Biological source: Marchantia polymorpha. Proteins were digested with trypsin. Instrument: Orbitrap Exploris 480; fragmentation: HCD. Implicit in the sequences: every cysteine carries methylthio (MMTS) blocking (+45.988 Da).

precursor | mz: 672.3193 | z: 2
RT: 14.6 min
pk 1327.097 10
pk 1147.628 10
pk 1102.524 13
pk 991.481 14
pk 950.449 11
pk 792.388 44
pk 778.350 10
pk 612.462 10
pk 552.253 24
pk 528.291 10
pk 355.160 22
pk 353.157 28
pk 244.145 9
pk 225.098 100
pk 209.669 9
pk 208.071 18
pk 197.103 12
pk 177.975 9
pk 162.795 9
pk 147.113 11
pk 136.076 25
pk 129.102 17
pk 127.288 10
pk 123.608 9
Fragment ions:
129.10	y1-H2O
136.08	imm(Y)
147.11	y1
197.10	a2
225.10	b2
353.16	b3
355.16	internal QPE
552.25	b5
778.35	b7
792.39	y6
991.48	y8
1102.52	y9-NH3
Candidate sequences:
1. SHQAQPEQYQK - 99%
Formula: C57H86N18O20
Calculated monoisotopic mass: 1342.6266 Da
Mass error: -1.9 ppm
Cleavages seen: 5 of 10
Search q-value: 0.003
Source protein: LysM domain-containing protein (AXG93_4448s1050, A0A176VD03)
Protein positions: 875-885
Organism: Marchantia polymorpha
Termini: one end was not made by the enzyme